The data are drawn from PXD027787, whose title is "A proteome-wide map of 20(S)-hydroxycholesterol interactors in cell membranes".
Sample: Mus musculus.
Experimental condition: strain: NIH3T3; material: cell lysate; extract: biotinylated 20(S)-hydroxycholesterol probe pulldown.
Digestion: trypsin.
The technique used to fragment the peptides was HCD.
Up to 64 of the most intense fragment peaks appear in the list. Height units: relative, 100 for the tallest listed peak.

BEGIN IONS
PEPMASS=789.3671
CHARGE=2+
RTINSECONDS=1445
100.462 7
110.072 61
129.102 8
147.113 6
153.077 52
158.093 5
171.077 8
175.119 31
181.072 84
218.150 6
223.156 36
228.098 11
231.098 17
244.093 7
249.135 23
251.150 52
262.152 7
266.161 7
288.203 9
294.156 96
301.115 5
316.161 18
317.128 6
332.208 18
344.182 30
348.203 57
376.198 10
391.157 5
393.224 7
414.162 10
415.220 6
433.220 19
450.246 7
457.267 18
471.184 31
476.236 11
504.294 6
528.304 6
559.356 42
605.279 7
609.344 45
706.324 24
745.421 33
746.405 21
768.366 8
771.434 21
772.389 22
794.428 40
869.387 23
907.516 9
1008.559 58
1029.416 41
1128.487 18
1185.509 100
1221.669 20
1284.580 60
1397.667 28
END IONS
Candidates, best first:
  (carb)-HLVGVC(cam)YTEEEAK (prob. 0.90)
Modifications: carbamylation on the N-terminus and carbamidomethylation on C6
Formula: C67H104N18O24S
Calculated mass: 1576.7192 Da
Intensity explained: 47%
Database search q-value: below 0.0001
From protein: Cytochrome c1, heme protein, mitochondrial (Cyc1, Q9D0M3)
Residues: 134-146
Observed mass: 1576.720 Da
Order taken from the database: none
Matched peaks:
- 147.113: y(1)
- 218.150: y(2)
- 476.236: y(4)
- 605.279: y(5)
- 706.324: y(6)
- 869.387: y(7)
- 1029.416: y(8)
- 1128.487: y(9)
- 1185.509: y(10)
- 1284.580: y(11)
- 1397.667: y(12)
- 181.072: b(1)
- 294.156: b(2)
- 393.224: b(3)
- 450.246: b(4)
- 129.102: y(1)-H2O
- 153.077: a(1)
- 266.161: a(2)
- 231.098: internal TE
- 317.128: internal GVC(cam)
- 110.072: imm(H)